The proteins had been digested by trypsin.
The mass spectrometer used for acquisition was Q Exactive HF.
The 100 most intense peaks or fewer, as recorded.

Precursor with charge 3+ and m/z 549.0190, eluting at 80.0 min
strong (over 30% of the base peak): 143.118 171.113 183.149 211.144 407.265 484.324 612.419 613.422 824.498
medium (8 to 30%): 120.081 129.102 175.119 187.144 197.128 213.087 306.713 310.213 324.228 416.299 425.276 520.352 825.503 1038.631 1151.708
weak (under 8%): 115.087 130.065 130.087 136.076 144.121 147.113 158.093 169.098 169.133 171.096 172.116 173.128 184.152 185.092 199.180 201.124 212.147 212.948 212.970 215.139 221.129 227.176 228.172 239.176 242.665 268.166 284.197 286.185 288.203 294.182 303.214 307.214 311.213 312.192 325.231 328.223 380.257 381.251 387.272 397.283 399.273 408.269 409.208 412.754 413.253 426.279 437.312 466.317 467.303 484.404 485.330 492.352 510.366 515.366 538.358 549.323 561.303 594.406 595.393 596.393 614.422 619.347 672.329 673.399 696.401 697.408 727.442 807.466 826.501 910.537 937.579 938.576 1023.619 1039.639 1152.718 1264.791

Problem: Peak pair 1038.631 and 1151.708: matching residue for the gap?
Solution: It works out to 113.077, which fits leucine or isoleucine (L/I) (residue mass 113.084).

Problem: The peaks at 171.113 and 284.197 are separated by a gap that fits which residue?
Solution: Subtraction gives 113.084, which matches the residue mass of leucine or isoleucine (L/I) (113.084).

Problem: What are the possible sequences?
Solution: AVLPIITIPDPVLRK, 0.99

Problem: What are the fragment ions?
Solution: 612.42 y5; 183.15 LP-CO internal; 143.12 a2; 211.14 LP internal; 171.11 b2; 824.50 y7; 613.42 y5 iso1; 324.23 LPI internal; 425.28 PIIT internal; 187.14 IT-CO internal; 825.50 y7 iso1; 306.71 y5^2+; 197.13 PV internal; 213.09 PD internal; 1151.71 y10; 1038.63 y9; 310.21 VLP internal; 416.30 y3; 129.10 y1-H2O; 515.37 y4; 169.13 PV-CO internal; 215.14 IT internal; 595.39 y5-NH3; 1152.72 y10 iso1; 294.18 TIP-H2O internal; 937.58 y8; 1039.64 y9 iso1; 185.09 PD-CO internal; 184.15 LP-CO internal iso1; 412.75 y7^2+; 212.15 LP internal iso1; 199.18 II-CO internal; 727.44 y6; 307.21 y5^2+ iso1; 466.32 PVLR internal; 614.42 y5 iso2; 144.12 a2 iso1; 172.12 b2 iso1; 381.25 b4; 538.36 PIITI internal; 227.18 II internal; 325.23 LPI internal iso1; 807.47 y7-NH3; 284.20 b3; 312.19 TIP internal; 596.39 y5-NH3 iso1; 147.11 y1; 413.25 y7^2+ iso1; 938.58 y8 iso1; 399.27 y3-NH3; 826.50 y7 iso2; 426.28 PIIT internal iso1; 303.21 y2; 130.09 y1-NH3; 328.22 IIT internal; 311.21 VLP internal iso1; 286.19 y2-NH3; 1264.79 y11; 437.31 LPII internal; 409.21 PDPV internal